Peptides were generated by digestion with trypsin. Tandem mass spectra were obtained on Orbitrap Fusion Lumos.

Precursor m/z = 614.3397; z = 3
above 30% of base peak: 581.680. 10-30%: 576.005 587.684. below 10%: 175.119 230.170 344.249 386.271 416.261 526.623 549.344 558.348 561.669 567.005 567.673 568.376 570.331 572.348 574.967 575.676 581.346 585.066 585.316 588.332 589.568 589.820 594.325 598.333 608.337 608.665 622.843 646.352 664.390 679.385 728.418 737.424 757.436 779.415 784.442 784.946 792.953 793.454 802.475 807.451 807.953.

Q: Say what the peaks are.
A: 581.680 (precursor-H3PO4(3+)); 646.352 (y5); 175.119 (y1); 549.344 (b6-H3PO4(2+)); 589.820 (b6-NH3(2+)); 588.332 (y8(2+)); 230.170 (intact tag); 679.385 (y10-H3PO4(2+)); 728.418 (b9-H3PO4(2+)); 608.665 (precursor-NH3(3+)); 568.376 (b3-H3PO4); 416.261 (y3); 598.333 (b6(2+)); 386.271 (b1); 664.390 (b8-H3PO4(2+)); 608.337 (precursor-H2O(3+)); 622.843 (y9-H3PO4(2+))

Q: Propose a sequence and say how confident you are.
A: (tmt)-RLS(ph)GK(tmt)DTEQIR, probability 99%